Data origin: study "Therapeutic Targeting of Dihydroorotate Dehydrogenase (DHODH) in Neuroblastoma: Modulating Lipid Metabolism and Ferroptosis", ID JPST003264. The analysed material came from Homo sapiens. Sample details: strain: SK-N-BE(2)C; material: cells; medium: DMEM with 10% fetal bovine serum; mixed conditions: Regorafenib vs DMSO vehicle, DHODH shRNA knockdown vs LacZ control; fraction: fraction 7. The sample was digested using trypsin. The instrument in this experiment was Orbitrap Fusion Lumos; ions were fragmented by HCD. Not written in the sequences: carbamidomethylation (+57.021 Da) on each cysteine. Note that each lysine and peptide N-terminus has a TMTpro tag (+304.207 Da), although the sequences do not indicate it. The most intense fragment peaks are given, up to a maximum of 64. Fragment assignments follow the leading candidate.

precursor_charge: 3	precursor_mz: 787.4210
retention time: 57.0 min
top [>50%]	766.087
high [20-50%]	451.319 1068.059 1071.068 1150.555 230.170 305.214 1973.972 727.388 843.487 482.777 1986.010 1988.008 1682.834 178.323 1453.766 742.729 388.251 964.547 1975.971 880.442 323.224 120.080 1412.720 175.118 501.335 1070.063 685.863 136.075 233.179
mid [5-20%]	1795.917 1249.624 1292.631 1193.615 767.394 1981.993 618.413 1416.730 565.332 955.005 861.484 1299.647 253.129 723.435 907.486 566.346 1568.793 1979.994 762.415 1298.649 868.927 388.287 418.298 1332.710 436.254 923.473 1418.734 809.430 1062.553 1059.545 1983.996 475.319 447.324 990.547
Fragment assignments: y1 = 451.319, y2 = 566.346, y5 = 964.547, y5++ = 482.777, y7 = 1193.615, y9 = 1453.766, y9++ = 727.388, y10 = 1568.793, y11 = 1682.834, y12 = 1795.917, y13++ = 955.005, b2 = 565.332, b5 = 907.486, y6-NH3 = 1062.553, b2-CH4SO = 501.335, b5-CH4SO = 843.487, b9-CH4SO = 1332.710, prec-CH4SO+++ = 766.087, Imm-F = 120.080, whole tag = 305.214
Proposed sequence: M(ox)LLNDFLNDQNRDK
Assignment confidence: high, 99%
Modifications: oxidation on M1; Calculated monoisotopic mass: 2359.2451 Da; Bonds covered: 9 of 13; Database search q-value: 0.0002; Species: Homo sapiens; Observed mass: 2359.241 Da